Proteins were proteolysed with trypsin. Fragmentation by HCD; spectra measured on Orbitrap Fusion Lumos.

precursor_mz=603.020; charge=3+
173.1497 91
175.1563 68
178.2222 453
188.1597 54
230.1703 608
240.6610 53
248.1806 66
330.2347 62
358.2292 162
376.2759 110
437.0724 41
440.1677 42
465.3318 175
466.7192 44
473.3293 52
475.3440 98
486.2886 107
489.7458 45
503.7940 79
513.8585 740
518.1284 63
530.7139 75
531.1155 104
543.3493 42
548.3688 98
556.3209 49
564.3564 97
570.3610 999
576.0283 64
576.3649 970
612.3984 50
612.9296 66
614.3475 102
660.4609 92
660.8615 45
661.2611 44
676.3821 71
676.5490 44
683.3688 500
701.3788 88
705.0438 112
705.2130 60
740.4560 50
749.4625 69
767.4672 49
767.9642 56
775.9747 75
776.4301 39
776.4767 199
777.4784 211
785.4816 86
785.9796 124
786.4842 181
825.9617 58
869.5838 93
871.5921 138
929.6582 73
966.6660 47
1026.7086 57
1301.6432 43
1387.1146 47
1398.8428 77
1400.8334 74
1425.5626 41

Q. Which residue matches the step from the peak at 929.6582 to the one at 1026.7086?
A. Observed 97.0504, residue mass 97.0528, matched to proline (P).

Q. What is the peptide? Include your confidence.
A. [TMT6plex]-QQQS[Phospho]PPK[TMT6plex]VK[TMT6plex] (prob. 99%)

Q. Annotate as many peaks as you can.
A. 230.1703 = cleaved tag, 330.2347 = a1, 358.2292 = b1, 376.2759 = y1, 465.3318 = y4++, 475.3440 = y2, 486.2886 = b2, 513.8585 = y5++, 548.3688 = y6-H3PO4++, 570.3610 = precursor-H3PO4+++, 612.3984 = y7-H3PO4++, 614.3475 = b3, 683.3688 = b4-H3PO4, 929.6582 = y4, 1026.7086 = y5

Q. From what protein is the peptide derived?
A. Probable helicase with zinc finger domain (Helz, Q6DFV5), residues 1123 to 1131.

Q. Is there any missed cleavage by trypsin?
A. The count is 1, after K7.

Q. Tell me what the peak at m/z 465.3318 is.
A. The ion at m/z 465.3318 is y4++, corresponding to the last 4 residues (PKVK), charge 2+.

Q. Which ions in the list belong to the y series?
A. y1, y2, y4 and y5.